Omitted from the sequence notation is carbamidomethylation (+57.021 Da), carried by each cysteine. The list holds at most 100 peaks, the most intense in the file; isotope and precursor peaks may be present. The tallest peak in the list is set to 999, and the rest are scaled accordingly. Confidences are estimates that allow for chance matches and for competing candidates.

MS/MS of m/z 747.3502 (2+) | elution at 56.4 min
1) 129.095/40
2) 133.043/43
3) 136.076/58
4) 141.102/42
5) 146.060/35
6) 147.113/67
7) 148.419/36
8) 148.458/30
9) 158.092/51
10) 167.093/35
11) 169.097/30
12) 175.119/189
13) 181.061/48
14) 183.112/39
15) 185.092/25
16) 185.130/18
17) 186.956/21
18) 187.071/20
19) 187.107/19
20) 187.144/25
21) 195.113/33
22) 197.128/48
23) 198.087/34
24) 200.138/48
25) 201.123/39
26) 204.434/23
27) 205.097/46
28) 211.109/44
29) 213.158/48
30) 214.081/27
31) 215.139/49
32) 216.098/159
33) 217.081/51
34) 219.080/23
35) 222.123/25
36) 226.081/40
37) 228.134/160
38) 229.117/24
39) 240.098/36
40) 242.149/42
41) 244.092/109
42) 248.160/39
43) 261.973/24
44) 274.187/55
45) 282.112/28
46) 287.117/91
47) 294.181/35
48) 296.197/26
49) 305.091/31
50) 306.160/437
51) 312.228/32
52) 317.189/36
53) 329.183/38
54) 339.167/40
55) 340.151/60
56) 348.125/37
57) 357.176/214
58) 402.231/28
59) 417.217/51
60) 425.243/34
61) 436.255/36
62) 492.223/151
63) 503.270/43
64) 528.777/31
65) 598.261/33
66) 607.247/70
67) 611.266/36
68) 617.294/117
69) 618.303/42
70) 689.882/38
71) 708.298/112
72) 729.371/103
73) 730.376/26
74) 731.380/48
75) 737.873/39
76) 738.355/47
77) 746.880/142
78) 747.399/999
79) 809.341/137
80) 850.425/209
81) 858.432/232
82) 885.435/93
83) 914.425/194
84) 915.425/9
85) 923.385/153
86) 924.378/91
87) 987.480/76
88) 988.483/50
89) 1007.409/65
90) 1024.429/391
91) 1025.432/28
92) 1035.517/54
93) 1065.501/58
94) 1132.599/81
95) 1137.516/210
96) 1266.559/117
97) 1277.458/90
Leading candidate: INELTNTTDADMR
Assignment confidence: confident
Could also be: n/a
PTMs: none
Chemical formula: C59H100N18O25S
Precursor mass error: +2.1 ppm
Matched intensity: 42%
Bond coverage: 10 of 12
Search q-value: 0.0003
Neutral mass: 1492.686 Da
Residues whose order the peaks leave open: I1-N2, A10-D11
Peak assignments: {"158.092": "y1-NH3", "175.119": "y1", "187.071": "int(DA)", "187.144": "int(LT-CO)", "197.128": "int(LT-H2O)", "198.087": "int(TN-H2O)", "200.138": "a2", "211.109": "b2-NH3", "215.139": "int(LT)", "216.098": "int(TN)", "217.081": "int(TD)", "226.081": "int(NE-H2O)", "228.134": "b2", "244.092": "int(NE)", "306.160": "y2", "329.183": "a3", "339.167": "b3-H2O", "340.151": "b3-NH3", "357.176": "b3", "492.223": "y4", "607.247": "y5", "708.298": "y6", "809.341": "y7", "923.385": "y8", "1007.409": "y9-NH3", "1024.429": "y9", "1025.432": "y9+i", "1137.516": "y10", "1266.559": "y11"}

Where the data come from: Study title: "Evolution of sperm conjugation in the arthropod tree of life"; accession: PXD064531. Digestion protease: trypsin. The instrument was Orbitrap Fusion Lumos.